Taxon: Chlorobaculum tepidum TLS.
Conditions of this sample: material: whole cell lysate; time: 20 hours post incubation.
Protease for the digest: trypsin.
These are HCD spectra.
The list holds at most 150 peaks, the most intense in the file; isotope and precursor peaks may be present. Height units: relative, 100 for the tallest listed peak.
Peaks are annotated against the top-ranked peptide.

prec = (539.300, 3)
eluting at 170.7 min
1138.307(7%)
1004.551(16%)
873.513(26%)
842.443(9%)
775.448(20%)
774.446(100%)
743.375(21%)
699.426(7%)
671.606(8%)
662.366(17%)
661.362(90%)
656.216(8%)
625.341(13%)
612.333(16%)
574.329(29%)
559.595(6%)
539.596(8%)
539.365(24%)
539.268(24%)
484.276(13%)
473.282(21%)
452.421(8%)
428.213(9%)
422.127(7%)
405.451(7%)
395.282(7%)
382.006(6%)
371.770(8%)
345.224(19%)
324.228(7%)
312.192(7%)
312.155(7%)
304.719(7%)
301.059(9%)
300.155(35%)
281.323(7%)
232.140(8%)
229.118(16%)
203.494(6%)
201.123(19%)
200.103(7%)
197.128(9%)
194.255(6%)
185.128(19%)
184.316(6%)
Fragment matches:
185.128: b2
200.103: int(AQ)
201.123: int(LS)
229.118: int(LD)
232.140: y2
300.155: b3
345.224: y3
428.213: int(DLAQ)
473.282: y4
484.276: b5
574.329: y5
612.333: b6
661.362: y6
662.366: y6 isotope
743.375: b7
774.446: y7
775.448: y7 isotope
842.443: b8
873.513: y8
1004.551: y9
Match: ALDLAQMVLSTQLGR (confident)
Molecular formula: C69H122N20O22S
Intensity explained: 70%
Cleavages seen: 11 of 14
Protein's organism: Chlorobaculum tepidum
Precursor neutral mass: 1614.878 Da
Order taken from the database: A1-L2, L4-A5, G14-R15